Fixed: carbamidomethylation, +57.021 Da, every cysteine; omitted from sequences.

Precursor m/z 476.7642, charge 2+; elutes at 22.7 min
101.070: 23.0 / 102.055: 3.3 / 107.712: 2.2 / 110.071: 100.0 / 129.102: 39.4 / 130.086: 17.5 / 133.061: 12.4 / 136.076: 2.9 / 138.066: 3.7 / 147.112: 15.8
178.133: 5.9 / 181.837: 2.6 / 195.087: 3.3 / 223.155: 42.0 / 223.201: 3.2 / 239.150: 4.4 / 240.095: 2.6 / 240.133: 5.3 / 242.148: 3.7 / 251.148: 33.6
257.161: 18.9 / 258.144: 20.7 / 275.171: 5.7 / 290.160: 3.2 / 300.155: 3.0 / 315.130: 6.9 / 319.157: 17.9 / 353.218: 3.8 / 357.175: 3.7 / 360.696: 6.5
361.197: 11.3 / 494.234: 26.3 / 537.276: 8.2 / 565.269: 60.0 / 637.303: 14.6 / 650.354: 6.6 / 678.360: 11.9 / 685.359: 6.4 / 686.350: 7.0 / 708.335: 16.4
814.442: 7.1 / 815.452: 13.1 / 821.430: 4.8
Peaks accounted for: {"147.11": "y1", "275.17": "y2", "815.45": "y7", "251.15": "b2", "494.23": "b4", "565.27": "b5", "678.36": "b6", "129.10": "y1-H2O", "130.09": "y1-NH3", "257.16": "y2-H2O", "258.14": "y2-NH3", "685.36": "y6-NH3", "361.20": "b3-H2O", "223.16": "a2", "537.28": "a5", "242.15": "internal-LQ", "300.16": "internal-DAI", "315.13": "internal-QDA", "357.18": "internal-LQD", "101.07": "Q immonium", "110.07": "H immonium"}
Candidate peptides:
  HLQDAIQK	0.99
Modified residues: none | Calculated monoisotopic mass: 951.5138 Da | Explained intensity: 77% | Bonds covered: 6 of 7 | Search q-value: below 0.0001 | Precursor neutral mass: 951.514 Da | Order not shown by the fragments: Q3-D4

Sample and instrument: Sample conditions: material: cell pellet. Digestion: trypsin. MS/MS acquired on Q Exactive.